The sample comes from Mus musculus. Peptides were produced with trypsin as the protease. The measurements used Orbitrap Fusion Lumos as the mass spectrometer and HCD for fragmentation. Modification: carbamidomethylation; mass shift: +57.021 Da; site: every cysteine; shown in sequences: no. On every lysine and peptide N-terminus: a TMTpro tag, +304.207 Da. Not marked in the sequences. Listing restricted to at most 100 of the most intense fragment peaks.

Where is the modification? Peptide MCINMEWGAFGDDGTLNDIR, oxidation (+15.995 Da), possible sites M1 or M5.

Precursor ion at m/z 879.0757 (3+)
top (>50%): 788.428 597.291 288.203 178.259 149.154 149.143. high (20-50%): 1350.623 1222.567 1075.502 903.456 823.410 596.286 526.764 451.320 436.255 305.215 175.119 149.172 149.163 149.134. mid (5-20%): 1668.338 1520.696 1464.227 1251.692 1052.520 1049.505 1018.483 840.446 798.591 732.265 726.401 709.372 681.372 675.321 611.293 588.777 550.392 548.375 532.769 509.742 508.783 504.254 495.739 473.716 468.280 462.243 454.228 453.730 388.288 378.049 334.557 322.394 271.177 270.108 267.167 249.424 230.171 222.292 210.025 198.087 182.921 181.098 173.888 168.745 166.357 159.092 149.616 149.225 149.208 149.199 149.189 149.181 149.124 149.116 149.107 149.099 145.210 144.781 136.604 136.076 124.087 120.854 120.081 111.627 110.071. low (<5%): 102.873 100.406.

The modification is located at M5, i.e. MCINM[+15.9949]EWGAFGDDGTLNDIR. On the basis of b1 at 436.255, b2 at 596.286 and b4 at 823.410, the site that fits is M5, not M1.

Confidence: 90%
Annotated peaks:
| m/z | ion |
|---|---|
| 120.081 | immonium F |
| 159.092 | immonium W |
| 175.119 | y1 |
| 271.177 | y2-NH3 |
| 288.203 | y2 |
| 305.215 | intact tag |
| 436.255 | b1 |
| 509.742 | y9 2+ |
| 596.286 | b2 |
| 681.372 | a3 |
| 709.372 | b3 |
| 788.428 | y7 |
| 823.410 | b4 |
| 903.456 | y8 |
| 1018.483 | y9 |
| 1075.502 | y10 |
| 1222.567 | y11 |
| 1350.623 | y13 |